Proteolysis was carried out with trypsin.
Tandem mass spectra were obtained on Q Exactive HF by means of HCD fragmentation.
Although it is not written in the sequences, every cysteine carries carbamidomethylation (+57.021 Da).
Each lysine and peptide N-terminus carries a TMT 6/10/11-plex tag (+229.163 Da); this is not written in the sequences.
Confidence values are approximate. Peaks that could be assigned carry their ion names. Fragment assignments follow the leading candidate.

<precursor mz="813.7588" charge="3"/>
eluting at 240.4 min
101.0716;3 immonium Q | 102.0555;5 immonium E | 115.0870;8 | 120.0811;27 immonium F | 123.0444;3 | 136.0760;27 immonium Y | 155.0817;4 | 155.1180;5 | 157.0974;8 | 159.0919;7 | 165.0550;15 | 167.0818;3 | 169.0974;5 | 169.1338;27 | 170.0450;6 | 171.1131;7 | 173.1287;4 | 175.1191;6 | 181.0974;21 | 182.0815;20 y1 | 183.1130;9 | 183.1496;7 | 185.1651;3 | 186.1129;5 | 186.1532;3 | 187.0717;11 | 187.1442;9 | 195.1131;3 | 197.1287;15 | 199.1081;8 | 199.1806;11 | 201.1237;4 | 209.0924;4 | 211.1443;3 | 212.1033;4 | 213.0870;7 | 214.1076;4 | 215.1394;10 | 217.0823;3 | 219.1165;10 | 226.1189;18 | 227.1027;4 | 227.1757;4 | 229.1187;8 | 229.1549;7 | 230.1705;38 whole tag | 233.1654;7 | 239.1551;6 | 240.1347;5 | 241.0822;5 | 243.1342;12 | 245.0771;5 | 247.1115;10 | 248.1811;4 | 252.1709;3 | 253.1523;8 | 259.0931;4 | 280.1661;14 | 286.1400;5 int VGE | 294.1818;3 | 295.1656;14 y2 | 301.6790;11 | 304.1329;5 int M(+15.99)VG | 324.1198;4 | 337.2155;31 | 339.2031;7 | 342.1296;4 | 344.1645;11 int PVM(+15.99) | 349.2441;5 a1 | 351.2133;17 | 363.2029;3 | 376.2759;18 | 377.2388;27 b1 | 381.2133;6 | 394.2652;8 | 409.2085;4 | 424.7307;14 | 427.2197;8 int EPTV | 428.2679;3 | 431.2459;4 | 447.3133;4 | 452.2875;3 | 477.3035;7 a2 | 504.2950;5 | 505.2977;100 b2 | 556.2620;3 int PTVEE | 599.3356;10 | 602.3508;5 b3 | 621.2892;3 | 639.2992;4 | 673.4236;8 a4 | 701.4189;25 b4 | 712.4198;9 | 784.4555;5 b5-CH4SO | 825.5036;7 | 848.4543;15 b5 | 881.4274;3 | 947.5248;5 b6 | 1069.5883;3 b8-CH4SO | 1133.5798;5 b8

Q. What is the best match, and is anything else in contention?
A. FQPVM(+15.99)VGEPTVEETIEILY
P(correct): 0.99

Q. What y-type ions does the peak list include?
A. y1 and y2.